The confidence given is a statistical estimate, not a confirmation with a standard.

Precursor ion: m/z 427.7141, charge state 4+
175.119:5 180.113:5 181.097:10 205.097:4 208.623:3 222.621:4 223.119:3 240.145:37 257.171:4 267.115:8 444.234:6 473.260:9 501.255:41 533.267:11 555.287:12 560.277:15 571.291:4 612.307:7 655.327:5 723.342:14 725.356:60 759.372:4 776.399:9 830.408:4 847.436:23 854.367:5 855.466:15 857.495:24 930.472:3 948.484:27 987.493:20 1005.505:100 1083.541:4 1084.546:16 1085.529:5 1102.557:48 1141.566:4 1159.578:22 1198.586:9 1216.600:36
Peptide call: (cam)-RMFGGPGTASRPSSSR, leaning, 70%
Observed mass: 1706.827 Da
Interpreted peaks: 175.119 is y1+, 205.097 is int. FG, 533.267 is y5+, 571.291 is y12-H2O++, 759.372 is y7-NH3+, 776.399 is y7+, 830.408 is y8-NH3+, 847.436 is y8+, 930.472 is y9-H2O+, 948.484 is y9+, 987.493 is y10-H2O+, 1005.505 is y10+, 1084.546 is y11-H2O+, 1085.529 is y11-NH3+, 1102.557 is y11+, 1141.566 is y12-H2O+, 1159.578 is y12+, 1198.586 is y13-H2O+, 1216.600 is y13+

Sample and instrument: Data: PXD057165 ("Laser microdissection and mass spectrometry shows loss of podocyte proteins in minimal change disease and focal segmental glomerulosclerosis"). Taxonomy: Homo sapiens. Experimental condition: material: kidney glomeruli (laser-microdissected, FFPE biopsy); clinical group: membranous nephropathy. Digested with trypsin. Acquisition was done on Q Exactive.